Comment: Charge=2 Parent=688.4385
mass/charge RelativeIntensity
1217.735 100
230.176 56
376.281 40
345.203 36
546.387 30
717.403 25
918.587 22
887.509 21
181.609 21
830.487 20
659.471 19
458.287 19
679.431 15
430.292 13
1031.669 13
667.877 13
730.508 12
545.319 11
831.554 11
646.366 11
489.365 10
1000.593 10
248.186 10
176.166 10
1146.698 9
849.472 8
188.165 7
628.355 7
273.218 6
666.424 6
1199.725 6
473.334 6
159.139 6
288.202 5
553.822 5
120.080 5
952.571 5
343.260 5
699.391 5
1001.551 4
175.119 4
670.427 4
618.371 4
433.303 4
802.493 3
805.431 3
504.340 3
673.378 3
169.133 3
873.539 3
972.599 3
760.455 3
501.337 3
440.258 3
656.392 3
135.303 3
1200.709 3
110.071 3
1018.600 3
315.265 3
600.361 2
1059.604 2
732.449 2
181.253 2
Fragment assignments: y1 (376.281); y2 (489.365); y3 (546.387); y4 (659.471); y5 (730.508); y6 (831.554); y7 (918.587); y8 (1031.669); b1 (345.203); b2 (458.287); b3 (545.319); b4 (646.366); b5 (717.403); b6 (830.487); b7 (887.509); b8 (1000.593); b4-H2O (628.355); b5-H2O (699.391); a2 (430.292); a4 (618.371); a6 (802.493); a8 (972.599); prec-H2O++ (679.431)
Putative peptide: (+229.16)-DISTALGLK(+229.16) (0.99)
Mods: a TMT 6/10/11-plex tag on the N-terminus and a TMT 6/10/11-plex tag on K9; Theoretical neutral mass: 1374.8488 Da; Precursor error: +9.9 ppm; Matched intensity: 50%; Bond coverage: 8 of 8; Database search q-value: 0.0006; Protein: HTH-type transcriptional repressor AllR (allR, P0ACN6); Position in protein: 260-268; Measured neutral mass: 1374.862 Da; Residues the ladder does not order: none

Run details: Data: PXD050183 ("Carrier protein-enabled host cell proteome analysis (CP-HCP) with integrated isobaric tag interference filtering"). Species: Escherichia coli. The sample: strain: DH5-alpha; material: cell lysate digest; medium: LB broth. The proteins had been digested by trypsin. Instrument and fragmentation method: Orbitrap Fusion, HCD.